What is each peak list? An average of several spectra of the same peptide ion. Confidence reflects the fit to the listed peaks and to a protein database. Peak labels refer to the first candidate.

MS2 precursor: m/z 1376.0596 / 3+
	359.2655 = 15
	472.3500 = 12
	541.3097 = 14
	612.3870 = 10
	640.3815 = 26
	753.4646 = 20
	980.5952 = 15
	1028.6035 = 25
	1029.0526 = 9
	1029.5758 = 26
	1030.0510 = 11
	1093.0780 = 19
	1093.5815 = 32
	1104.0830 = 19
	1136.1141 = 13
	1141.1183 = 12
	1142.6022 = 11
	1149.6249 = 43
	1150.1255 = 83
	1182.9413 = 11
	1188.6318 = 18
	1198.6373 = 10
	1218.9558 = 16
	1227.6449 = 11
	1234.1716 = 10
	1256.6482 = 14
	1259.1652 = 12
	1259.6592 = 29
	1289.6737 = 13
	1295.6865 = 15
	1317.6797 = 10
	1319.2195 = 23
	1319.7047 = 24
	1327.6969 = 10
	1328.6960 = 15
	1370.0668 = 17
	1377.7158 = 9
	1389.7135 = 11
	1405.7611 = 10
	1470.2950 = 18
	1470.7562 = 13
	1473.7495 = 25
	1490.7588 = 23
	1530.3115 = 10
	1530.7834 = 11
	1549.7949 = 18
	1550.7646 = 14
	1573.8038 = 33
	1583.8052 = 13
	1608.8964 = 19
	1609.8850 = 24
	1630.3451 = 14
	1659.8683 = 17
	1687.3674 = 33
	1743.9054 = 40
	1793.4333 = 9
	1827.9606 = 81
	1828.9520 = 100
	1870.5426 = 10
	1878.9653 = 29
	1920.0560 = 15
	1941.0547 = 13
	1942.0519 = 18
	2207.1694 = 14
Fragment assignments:
359.2655 y(3)
472.3500 y(4)
1028.6035 y(9)
1188.6318 y(10)
1317.6797 y(11)
1659.8683 y(15)
1827.9606 y(17)
1941.0547 y(18)
2207.1694 y(20)
1104.0830 y(20)(2+)
1259.6592 y(23)(2+)
1473.7495 y(27)(2+)
1530.3115 y(28)(2+)
1573.8038 y(29)(2+)
1630.3451 y(30)(2+)
1687.3674 y(31)(2+)
1743.9054 y(32)(2+)
1793.4333 y(33)(2+)
1878.9653 y(35)(2+)
1295.6865 y(36)(3+)
1328.6960 y(37)(3+)
541.3097 b(6)
640.3815 b(7)
753.4646 b(8)
980.5952 b(10)
1608.8964 b(16)
1920.0560 b(19)
1029.0526 b(20)(2+)
1093.5815 b(21)(2+)
1150.1255 b(22)(2+)
1198.6373 b(23)(2+)
1234.1716 b(24)(2+)
1319.2195 b(26)(2+)
1549.7949 b(30)(2+)
1141.1183 b(22)-H2O(2+)
612.3870 a(7)
1370.0668 p-H2O(3+)
1319.7047 b(26)(2+) M+1
1609.8850 b(16) M+1
1828.9520 y(17) M+1
1942.0519 y(18) M+1
Leading candidate: AAVKGNVINLSLGFSHPVDHQ(deam)LPAGITAEC(cam)PTQTEIVLK (prob. 95%)
Modifications: deamidation on Q21 and carbamidomethylation on C30; Formula: C183H297N49O57S; From protein: Large ribosomal subunit protein uL6 (rplF, P0AG55); Residues: 96-134; Protein's organism: Escherichia coli; Stretches of unproven order: G5-N6, G13-H16, P17-D19, G25-I26, T27-A28, P31-E35, V37-K39

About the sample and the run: The sample derives from Escherichia coli. Note that fragmentation was by HCD.